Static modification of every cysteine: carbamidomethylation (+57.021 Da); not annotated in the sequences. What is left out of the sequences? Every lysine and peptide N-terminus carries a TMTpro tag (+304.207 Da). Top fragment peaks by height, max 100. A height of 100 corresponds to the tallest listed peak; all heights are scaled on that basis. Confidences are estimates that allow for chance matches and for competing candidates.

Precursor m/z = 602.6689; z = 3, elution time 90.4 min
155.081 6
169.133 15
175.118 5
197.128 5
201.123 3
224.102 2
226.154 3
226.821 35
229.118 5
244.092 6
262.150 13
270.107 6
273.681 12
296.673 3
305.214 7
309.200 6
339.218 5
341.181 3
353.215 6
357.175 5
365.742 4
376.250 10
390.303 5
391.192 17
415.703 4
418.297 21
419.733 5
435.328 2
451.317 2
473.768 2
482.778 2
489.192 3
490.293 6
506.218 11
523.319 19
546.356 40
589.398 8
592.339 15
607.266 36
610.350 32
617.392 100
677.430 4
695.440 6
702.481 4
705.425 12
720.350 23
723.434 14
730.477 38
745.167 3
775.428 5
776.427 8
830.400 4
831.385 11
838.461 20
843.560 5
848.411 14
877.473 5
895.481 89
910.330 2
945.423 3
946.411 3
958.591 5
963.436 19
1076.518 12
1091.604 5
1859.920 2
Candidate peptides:
  IQAILDQLTDESR [0.99]
Theoretical neutral mass: 1804.9855 Da
Precursor error: -0.4 ppm
Share of listed intensity explained: 53%
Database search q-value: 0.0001
Measured neutral mass: 1804.985 Da
Residues the ladder does not order: none
Fragment assignments: 175.118 = y1, 201.123 = internal LD-CO, 229.118 = internal LD, 244.092 = internal DQ, 262.150 = y2, 305.214 = cleaved tag, 357.175 = internal LDQ, 390.303 = a1, 391.192 = y3, 415.703 = y7-H2O²⁺, 418.297 = b1, 489.192 = y4-NH3, 506.218 = y4, 546.356 = b2, 589.398 = a3, 607.266 = y5, 617.392 = b3, 702.481 = a4, 720.350 = y6, 730.477 = b4, 830.400 = y7-H2O, 831.385 = y7-NH3, 843.560 = b5, 848.411 = y7, 945.423 = y8-H2O, 946.411 = y8-NH3, 958.591 = b6, 963.436 = y8, 1076.518 = y9

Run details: Proteins were digested with trypsin. Instrument used: Orbitrap Fusion Lumos.